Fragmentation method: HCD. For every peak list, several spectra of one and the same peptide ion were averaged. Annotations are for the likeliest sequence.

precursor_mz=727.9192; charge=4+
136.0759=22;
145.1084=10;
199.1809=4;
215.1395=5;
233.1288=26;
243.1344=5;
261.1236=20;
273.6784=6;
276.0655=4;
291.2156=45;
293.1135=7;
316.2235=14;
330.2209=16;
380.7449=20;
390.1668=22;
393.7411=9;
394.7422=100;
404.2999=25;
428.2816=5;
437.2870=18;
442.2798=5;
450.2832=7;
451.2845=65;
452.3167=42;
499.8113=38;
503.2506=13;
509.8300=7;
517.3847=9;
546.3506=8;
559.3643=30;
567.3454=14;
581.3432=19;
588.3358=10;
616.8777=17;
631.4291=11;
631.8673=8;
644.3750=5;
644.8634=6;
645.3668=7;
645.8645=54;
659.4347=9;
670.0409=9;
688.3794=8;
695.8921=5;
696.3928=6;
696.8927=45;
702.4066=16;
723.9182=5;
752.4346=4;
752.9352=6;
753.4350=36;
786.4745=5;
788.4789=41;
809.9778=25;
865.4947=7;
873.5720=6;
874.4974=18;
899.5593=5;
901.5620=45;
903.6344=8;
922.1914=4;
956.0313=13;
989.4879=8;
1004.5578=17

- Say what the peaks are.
  394.7422 [b4++], 451.2845 [b5++], 645.8645 [b8++], 901.5620 [b5], 291.2156 [y1], 696.8927 [y9++], 452.3167 [y5++], 788.4789 [b4], 499.8113 [b6++], 753.4350 [y10++], 559.3643 [y7++], 233.1288 [int(PY-CO)], 404.2999 [y2], 809.9778 [y11++], 390.1668 [int(PYE)], 136.0759 [immonium Y], 261.1236 [int(PY)], 581.3432 [b7++], 874.4974 [y12++], 616.8777 [y8++], 1004.5578 [y14++], 702.4066 [b9++], 330.2209 [b3++], 956.0313 [y13++], 503.2506 [int(ELPY)], 631.4291 [y4], 145.1084 [cleaved tag], 659.4347 [b3], 670.0409 [y14+++], 517.3847 [y3], 688.3794 [y9-NH3++], 546.3506 [b2], 509.8300 [y6++], 293.1135 [int(YE)], 865.4947 [y12-H2O++], 273.6784 [b2++], 873.5720 [a5], 243.1344 [int(LE)], 215.1395 [int(LE-CO)], 442.2798 [b5-H2O++], 276.0655 [int(C[+57.0215]D)]

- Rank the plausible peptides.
  1) [+144.1021]-EK[+144.1021]LELPYELLC[+57.0215]DVDK[+144.1021]NLLK[+144.1021] | high

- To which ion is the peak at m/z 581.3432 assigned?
  Ion: b7++. m/z: 581.3432. Corresponds to the first 7 residues (EKLELPY), charge 2+.

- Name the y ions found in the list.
  y1, y2, y3, y4, y5, y6, y7, y8, y9, y10, y11, y12, y13 and y14.

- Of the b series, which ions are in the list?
  b2, b3, b4, b5, b6, b7, b8 and b9.